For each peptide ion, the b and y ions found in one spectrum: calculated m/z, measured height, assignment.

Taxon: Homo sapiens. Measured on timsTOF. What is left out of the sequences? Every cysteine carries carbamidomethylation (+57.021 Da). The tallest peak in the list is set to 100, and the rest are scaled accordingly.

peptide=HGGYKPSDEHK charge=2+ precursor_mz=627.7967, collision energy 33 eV
528.241 [100] <y4>
415.172 [56] <b4>
1117.527 [51] <y10>
284.172 [43] <y2>
252.109 [40] <b3>
842.379 [34] <b8>
971.422 [32] <b9>
712.326 [31] <y6>
413.214 [29] <y3>
640.320 [28] <b6>
1060.506 [14] <y9>
543.267 [12] <b5>
840.421 [11] <y7>

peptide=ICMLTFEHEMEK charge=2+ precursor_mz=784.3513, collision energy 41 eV
274.122 [100] <b2>
949.408 [97] <y7>
1032.464 [68] <b8>
1050.456 [68] <y8>
1294.581 [67] <y10>
619.294 [64] <b5>
518.247 [54] <b4>
673.297 [53] <y5>
407.196 [51] <y3>
536.238 [50] <y4>
1163.540 [42] <y9>
405.162 [35] <b3>
802.340 [18] <y6>

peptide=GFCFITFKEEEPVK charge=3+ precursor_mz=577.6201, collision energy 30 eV
873.396 [100] <b7>
365.128 [93] <b3>
601.319 [93] <y5>
763.882 [88] <y12²⁺>
610.332 [81] <y10²⁺>
683.866 [79] <y11²⁺>
503.266 [73] <y8²⁺>
730.362 [64] <y6>
1106.573 [59] <y9>
343.234 [46] <y3>
553.790 [43] <y9²⁺>
858.457 [23] <y7>

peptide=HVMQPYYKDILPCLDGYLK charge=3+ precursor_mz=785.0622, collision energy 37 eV
368.175 [100] <b3>
237.135 [63] <b2>
993.506 [55] <y16²⁺>
929.476 [46] <y15²⁺>
1108.560 [36] <y18²⁺>
1059.026 [28] <y17²⁺>

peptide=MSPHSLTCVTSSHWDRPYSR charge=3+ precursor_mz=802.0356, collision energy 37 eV
932.942 [100] <y15²⁺>
1044.987 [93] <y17²⁺>
1093.513 [91] <y18²⁺>
825.876 [85] <y13²⁺>
653.308 [83] <b6>
678.368 [77] <y5>
806.356 [69] <b14²⁺>
876.400 [67] <y14²⁺>
976.458 [61] <y16²⁺>
453.191 [49] <b4>
540.224 [41] <b5>
522.267 [32] <y4>
425.214 [13] <y3>

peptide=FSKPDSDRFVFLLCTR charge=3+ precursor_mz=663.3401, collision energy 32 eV
813.409 [100] <y13²⁺>
662.314 [97] <b6>
707.369 [95] <y11²⁺>
920.972 [90] <y15²⁺>
764.882 [81] <y12²⁺>
877.456 [80] <y14²⁺>
809.434 [78] <y6>
460.255 [62] <b4>
575.282 [61] <b5>
663.853 [58] <y10²⁺>
908.502 [58] <y7>

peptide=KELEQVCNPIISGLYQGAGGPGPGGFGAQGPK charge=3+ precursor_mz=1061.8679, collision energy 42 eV
535.275 [100] <y12²⁺>
720.355 [76] <y17²⁺>
936.980 [67] <b16²⁺>
429.246 [66] <y4>
301.187 [64] <y3>
930.455 [63] <y21²⁺>
592.296 [60] <y14²⁺>
1442.208 [59] <b29²⁺>
606.308 [56] <b10²⁺>
458.238 [55] <y10²⁺>
563.786 [53] <y13²⁺>
627.815 [53] <y15²⁺>
628.330 [53] <b5>
801.887 [53] <y18²⁺>
965.491 [51] <b17²⁺>
1149.087 [50] <y25²⁺>
501.240 [50] <b8²⁺>
1069.542 [44] <y12>
1058.031 [44] <b20²⁺>
972.490 [43] <y11>
1092.066 [42] <y24²⁺>
1001.009 [38] <b18²⁺>
500.271 [38] <b4>
557.304 [38] <y6>
662.850 [37] <b11²⁺>
1001.472 [37] <b8>
1183.594 [36] <b23²⁺>
1324.693 [36] <b11>
734.877 [35] <b13²⁺>
1126.564 [35] <y13>
858.429 [34] <y19²⁺>
915.468 [34] <y10>
791.419 [33] <b14²⁺>
887.429 [33] <b7>
656.326 [32] <y16²⁺>
886.939 [32] <y20²⁺>
1311.644 [32] <y16>
986.997 [31] <y22²⁺>
549.766 [31] <b9²⁺>
244.166 [29] <y2>
1183.585 [27] <y14>
500.283 [27] <y5>
1135.068 [27] <b22²⁺>
371.229 [26] <b3>
1043.539 [26] <y23²⁺>
761.394 [26] <y8>
706.366 [25] <b12²⁺>
1029.520 [24] <b19²⁺>
1439.703 [24] <y17>
258.145 [21] <b2>
1106.557 [21] <b21²⁺>
818.416 [19] <y9>
1229.103 [19] <y26²⁺>
1314.150 [19] <b26²⁺>
1211.609 [19] <b10>
1602.766 [18] <y18>
727.398 [16] <b6>
1212.105 [13] <b24²⁺>
872.951 [12] <b15²⁺>
1581.831 [9] <b14>
704.373 [7] <y7>
1378.179 [7] <b28²⁺>
1411.725 [5] <b12>
1254.623 [4] <y15>

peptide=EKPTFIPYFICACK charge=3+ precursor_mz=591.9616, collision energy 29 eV
538.211 [100] <y4>
529.744 [66] <y8²⁺>
603.314 [59] <b5>
258.145 [48] <b2>
326.151 [44] <y5²⁺>
716.398 [37] <b6>
961.427 [35] <y7>
798.364 [34] <y6>
562.295 [20] <b9²⁺>
1058.480 [15] <y8>
651.295 [7] <y5>

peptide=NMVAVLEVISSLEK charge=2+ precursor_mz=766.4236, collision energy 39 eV
476.271 [100] <y4>
676.388 [74] <y6>
563.304 [66] <y5>
246.091 [60] <b2>
1116.651 [53] <y10>
389.239 [47] <y3>
1017.583 [47] <y9>
775.456 [46] <y7>
757.391 [44] <b7>
904.499 [43] <y8>
345.159 [37] <b3>
1187.688 [36] <y11>
1286.757 [34] <y12>
416.196 [30] <b4>
515.265 [28] <b5>